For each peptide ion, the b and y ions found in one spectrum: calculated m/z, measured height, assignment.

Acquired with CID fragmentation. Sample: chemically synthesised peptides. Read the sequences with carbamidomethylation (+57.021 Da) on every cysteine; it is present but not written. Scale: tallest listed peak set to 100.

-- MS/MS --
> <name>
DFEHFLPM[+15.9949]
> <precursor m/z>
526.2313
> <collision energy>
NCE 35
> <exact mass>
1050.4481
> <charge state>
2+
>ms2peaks
166.053|3% y1+
263.103|63% b2+
443.708|2% b7++
676.273|3% b5+
789.357|100% b6+
886.409|3% b7+

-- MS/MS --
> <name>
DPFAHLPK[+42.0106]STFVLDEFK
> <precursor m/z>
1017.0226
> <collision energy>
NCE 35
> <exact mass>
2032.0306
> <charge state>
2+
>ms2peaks
360.155|1% b3+
423.224|1% y3+
538.251|3% y4+
568.251|4% b5+
568.790|2% b10++
651.335|3% y5+
676.858|2% y11++
681.336|19% b6+
691.859|2% b12++
733.401|2% y12++
748.401|2% b13++
750.403|3% y6+
801.930|4% y13++
805.914|1% b14++
837.448|7% y14++
870.436|7% b15++
897.472|1% y7+
910.983|11% y15++
943.970|3% b16++
948.494|4% b8+
959.509|100% y16++
998.519|3% y8+
1035.526|2% b9+
1085.551|1% y9+
1255.657|2% y10+
1283.642|1% b11+
1352.710|38% y11+
1382.710|4% b12+
1465.794|10% y12+
1495.794|2% b13+
1602.853|3% y13+
1610.821|2% b14+
1739.864|3% b15+
1886.932|2% b16+

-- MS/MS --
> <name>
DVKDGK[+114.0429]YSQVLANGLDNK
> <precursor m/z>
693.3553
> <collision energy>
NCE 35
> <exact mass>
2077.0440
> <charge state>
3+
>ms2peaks
215.103|4% b2+
245.137|2% y4++
261.156|11% y2+
343.198|3% b3+
376.183|7% y3+
422.730|5% y8++
458.225|5% b4+
460.727|6% b7++
472.264|3% y9++
489.267|6% y4+
504.243|5% b8++
515.246|8% b5+
536.293|6% y10++
546.288|28% y5+
568.273|18% b9++
579.809|17% y11++
617.807|60% b10++
660.331|56% y6+
661.341|30% y12++
674.349|79% b11++
709.867|18% b12++
731.368|84% y7+
757.384|8% b6+
766.889|21% b13++
782.410|3% y13++
795.400|7% b14++
810.921|10% y14++
844.452|100% y8+
851.942|24% b15++
868.434|19% y15++
909.455|55% b16++
920.447|14% b7+
932.482|19% y16++
943.521|36% y9+
966.477|21% b17++
982.016|5% y17++
1007.479|6% b8+
1071.579|5% y10+
1135.538|4% b9+
1158.611|2% y11+
1234.606|3% b10+
1347.690|2% b11+

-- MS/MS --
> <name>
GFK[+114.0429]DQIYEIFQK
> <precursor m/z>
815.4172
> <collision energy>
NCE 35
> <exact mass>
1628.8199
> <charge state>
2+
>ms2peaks
275.171|4% y2+
422.240|44% y3+
447.235|41% b3+
470.761|1% y7++
535.324|33% y4+
562.262|14% b4+
664.366|33% y5+
678.335|2% b10++
690.321|10% b5+
713.372|100% y10++
742.364|2% b11++
786.906|12% y11++
803.405|28% b6+
827.430|68% y6+
940.514|29% y7+
966.468|20% b7+
1068.572|29% y8+
1095.510|20% b8+
1183.599|73% y9+
1208.595|45% b9+
1355.663|13% b10+
1425.737|2% y10+
1483.722|12% b11+

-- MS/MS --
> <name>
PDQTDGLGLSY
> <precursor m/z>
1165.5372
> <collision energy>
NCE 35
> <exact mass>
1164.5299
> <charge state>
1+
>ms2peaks
341.146|14% b3+
439.219|5% y4+
442.193|11% b4+
552.303|16% y5+
557.220|93% b5+
609.324|11% y6+
614.242|7% b6+
724.351|11% y7+
727.326|36% b7+
784.347|20% b8+
825.399|9% y8+
897.431|100% b9+
953.457|43% y9+
984.463|75% b10+

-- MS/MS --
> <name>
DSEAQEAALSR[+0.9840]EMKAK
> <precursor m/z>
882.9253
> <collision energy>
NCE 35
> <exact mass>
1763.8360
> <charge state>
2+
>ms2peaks
332.109|3% b3+
346.245|7% y3+
403.146|8% b4+
477.285|33% y4+
531.205|8% b5+
553.305|5% y10++
580.265|2% b11++
606.328|96% y5+
617.827|3% y11++
644.786|3% b12++
660.247|25% b6+
681.856|23% y12++
710.306|2% b13++
717.375|42% y13++
731.284|18% b7+
763.413|10% y6+
774.354|14% b14++
781.896|10% y14++
802.321|48% b8+
809.872|8% b15++
825.412|97% y15++
850.445|100% y7+
915.405|57% b9+
963.529|46% y8+
1002.437|33% b10+
1034.566|53% y9+
1105.603|57% y10+
1159.523|5% b11+
1234.646|32% y11+
1288.565|6% b12+
1362.705|12% y12+
1419.606|11% b13+
1433.742|4% y13+
1547.701|8% b14+
1618.738|12% b15+